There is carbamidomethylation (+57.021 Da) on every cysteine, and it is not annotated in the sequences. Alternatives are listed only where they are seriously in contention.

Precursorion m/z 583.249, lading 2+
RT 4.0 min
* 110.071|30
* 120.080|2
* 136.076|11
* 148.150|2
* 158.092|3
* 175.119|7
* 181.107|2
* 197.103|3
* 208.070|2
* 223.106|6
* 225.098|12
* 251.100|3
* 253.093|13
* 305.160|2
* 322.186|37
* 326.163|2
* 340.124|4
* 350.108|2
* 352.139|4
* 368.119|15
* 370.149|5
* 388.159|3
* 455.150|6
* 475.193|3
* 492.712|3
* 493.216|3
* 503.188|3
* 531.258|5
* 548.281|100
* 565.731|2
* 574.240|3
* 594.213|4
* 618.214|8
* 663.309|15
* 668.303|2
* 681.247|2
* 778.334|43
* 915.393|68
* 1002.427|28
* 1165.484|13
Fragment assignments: 175.119: y1 +R, 322.186: y2 +F, 548.281: y4 +PE, 663.309: y5 +D, 778.334: y6 +D, 915.393: y7 +H, 1002.427: y8 +S, 251.100: b2 +YS, 388.159: b3 +H, 503.188: b4 +D, 618.214: b5 +D, 158.092: y1-NH3, 305.160: y2-NH3, 531.258: y4-NH3, 492.712: y8-H2O(2+), 370.149: b3-H2O, 223.106: a2, 475.193: a4, 574.240: p-H2O(2+), 1165.484: p, 197.103: internal SH-CO, 225.098: internal SH, 253.093: internal HD, 340.124: internal SHD, 368.119: internal HDD, 455.150: internal SHDD, 110.071: imm H, 120.080: imm F, 136.076: imm Y, 493.216: y8-H2O(2+)+i
Match: YSHDDPEFR - 99%
Modifications: none
Formula: C51H68N14O18
Theoretical neutral mass: 1164.4836 Da
Bonds covered: 7 of 8
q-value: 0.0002
Measured neutral mass: 1164.483 Da
Order taken from the database: P6-E7

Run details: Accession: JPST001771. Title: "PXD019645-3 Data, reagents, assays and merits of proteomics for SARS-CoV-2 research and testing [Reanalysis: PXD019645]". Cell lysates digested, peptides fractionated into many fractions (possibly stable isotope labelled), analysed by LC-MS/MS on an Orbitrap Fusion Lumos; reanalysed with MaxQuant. Sample details: material: cells. The digestion used trypsin. MS instrument: Orbitrap Fusion Lumos.